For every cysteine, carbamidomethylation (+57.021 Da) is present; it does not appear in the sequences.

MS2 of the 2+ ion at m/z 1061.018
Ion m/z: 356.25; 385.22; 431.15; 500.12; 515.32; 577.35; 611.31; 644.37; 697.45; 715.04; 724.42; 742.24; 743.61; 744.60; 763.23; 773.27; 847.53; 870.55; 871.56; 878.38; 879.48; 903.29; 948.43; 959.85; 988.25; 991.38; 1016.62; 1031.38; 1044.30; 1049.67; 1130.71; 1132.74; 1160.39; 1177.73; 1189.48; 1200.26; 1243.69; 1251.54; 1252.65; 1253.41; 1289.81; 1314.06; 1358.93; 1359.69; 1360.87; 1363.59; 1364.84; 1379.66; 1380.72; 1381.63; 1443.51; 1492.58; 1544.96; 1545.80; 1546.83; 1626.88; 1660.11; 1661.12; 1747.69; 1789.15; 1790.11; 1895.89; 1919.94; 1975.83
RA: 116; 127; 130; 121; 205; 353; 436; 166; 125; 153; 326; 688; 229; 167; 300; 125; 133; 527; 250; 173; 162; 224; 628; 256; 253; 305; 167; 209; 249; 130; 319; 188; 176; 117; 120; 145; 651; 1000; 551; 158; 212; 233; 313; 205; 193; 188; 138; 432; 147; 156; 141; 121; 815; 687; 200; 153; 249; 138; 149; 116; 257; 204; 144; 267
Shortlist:
1. LIEGSELKPYLDSVDEEGQ, probability 0.99
Modified residues: none; Formula: C92H145N21O36; Backbone bonds with an ion: 12 of 18; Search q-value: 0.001; From protein: 20S proteasome alpha subunit F, putative (ACA1_194920, L8H5G5); Location: 225-243; Specificity: one end was not made by the enzyme
Fragment matches: 356.25 b3 | 385.22 a4 | 500.12 b5 | 577.35 y5 | 611.31 b6-H2O | 724.42 b7-H2O | 742.24 b7 | 763.23 y7 | 870.55 b8 | 871.56 b8 iso1 | 878.38 y8 | 988.25 b18^2 | 991.38 y9 | 1130.71 b10 | 1243.69 b11 | 1251.54 y11 | 1252.65 y11 iso1 | 1358.93 b12 | 1379.66 y12 | 1380.72 y12 iso1 | 1492.58 y13 | 1544.96 b14 | 1545.80 b14 iso1 | 1660.11 b15 | 1661.12 b15 iso1 | 1789.15 b16

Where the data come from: The sample comes from Acanthamoeba castellanii. The study characterises extracellular vesicles released by the free-living amoeba Acanthamoeba castellanii and tests their effects on host cells. Vesicles purified from culture supernatant were profiled by label-free LC-MS/MS proteomics in a single run. The sample: strain: ATCC 30010; material: extracellular vesicles from culture supernatant; medium: PYG medium (proteose peptone yeast extract glucose); extract: exosome-like vesicle protein, trypsin digest, desalted. Protease: trypsin. MS instrument: LTQ Orbitrap | fragmentation: CID. Fragment m/z values are accurate only to about 0.5.